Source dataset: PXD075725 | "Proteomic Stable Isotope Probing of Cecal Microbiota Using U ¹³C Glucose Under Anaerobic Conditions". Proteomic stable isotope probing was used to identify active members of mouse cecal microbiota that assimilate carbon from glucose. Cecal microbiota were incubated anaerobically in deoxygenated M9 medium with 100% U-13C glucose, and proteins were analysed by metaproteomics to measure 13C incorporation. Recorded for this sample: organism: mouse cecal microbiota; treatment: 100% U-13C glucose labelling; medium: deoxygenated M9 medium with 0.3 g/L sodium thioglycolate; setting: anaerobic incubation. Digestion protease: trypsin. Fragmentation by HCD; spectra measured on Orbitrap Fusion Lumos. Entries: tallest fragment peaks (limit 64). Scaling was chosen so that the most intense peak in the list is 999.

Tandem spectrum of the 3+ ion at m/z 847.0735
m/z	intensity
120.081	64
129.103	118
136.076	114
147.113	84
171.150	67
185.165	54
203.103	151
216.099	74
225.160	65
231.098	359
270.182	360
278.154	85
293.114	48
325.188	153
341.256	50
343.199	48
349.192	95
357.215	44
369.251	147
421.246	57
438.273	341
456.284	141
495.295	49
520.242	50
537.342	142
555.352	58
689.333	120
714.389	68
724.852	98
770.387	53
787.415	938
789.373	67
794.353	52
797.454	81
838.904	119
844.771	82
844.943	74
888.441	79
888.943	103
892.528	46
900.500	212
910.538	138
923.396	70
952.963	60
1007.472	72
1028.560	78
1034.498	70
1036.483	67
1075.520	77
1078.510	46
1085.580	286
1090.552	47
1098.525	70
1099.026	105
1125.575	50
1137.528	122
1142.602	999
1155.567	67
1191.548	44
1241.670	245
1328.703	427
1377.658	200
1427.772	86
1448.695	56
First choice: TEIGAYEVVEAPTTAAYNHFNNK
Certainty: 0.99
PTMs: none
Calculated mass: 2538.2027 Da
Mass error: -1.6 ppm
Bonds covered: 12 of 22
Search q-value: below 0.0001
Neutral mass: 2538.199 Da
Order not fixed by the main ion series: T1-E2, G4-A5, P12-T14, A16-N22
Interpreted peaks: 120.081 [F immonium] | 129.103 [y1-H2O+] | 136.076 [Y immonium] | 147.113 [y1+] | 203.103 [a2+] | 231.098 [b2+] | 689.333 [y12++] | 724.852 [y13++] | 789.373 [y14++] | 838.904 [y15++] | 888.441 [y16++] | 888.943 [y16++ M+1] | 952.963 [y17++] | 1007.472 [y8+] | 1034.498 [y18++] | 1078.510 [y9+] | 1098.525 [y20++] | 1099.026 [y20++ M+1] | 1377.658 [y12+] | 1448.695 [y13+]